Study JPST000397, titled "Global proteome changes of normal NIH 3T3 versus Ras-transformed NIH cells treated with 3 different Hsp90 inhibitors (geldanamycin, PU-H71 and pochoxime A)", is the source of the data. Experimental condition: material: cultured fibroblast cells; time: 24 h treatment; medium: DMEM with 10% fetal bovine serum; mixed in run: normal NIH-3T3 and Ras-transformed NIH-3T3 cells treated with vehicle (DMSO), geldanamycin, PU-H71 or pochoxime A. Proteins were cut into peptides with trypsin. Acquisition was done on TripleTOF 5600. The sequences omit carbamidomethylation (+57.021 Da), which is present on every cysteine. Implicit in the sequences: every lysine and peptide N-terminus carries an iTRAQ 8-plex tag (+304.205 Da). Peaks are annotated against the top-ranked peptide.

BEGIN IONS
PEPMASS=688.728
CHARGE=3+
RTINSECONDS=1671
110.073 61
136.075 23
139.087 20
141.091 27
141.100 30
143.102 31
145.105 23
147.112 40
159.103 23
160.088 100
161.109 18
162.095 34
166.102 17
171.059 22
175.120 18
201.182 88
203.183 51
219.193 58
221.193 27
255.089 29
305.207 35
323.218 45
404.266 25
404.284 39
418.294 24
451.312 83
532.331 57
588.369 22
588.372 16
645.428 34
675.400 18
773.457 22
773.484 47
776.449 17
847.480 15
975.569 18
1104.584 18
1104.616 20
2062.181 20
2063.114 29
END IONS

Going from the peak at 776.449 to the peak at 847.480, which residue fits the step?
The residue matching the gap of 71.031 is alanine (A), residue mass 71.037.

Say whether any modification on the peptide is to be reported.
The answer is no.

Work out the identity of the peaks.
451.312 -> y1 | 588.372 -> y2 | 675.400 -> y3 | 776.449 -> y4 | 847.480 -> y5 | 404.284 -> b1 | 532.331 -> b2 | 645.428 -> b3 | 773.484 -> b4 | 975.569 -> b6 | 1104.616 -> b7 | 110.073 -> imm(H)

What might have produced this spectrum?
* VQLQMAELATSHK 99%

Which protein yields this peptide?
Rab GTPase-binding effector protein 2 (Rabep2, Q91WG2), residues 344 to 356.

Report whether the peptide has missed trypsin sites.
No missed cleavages.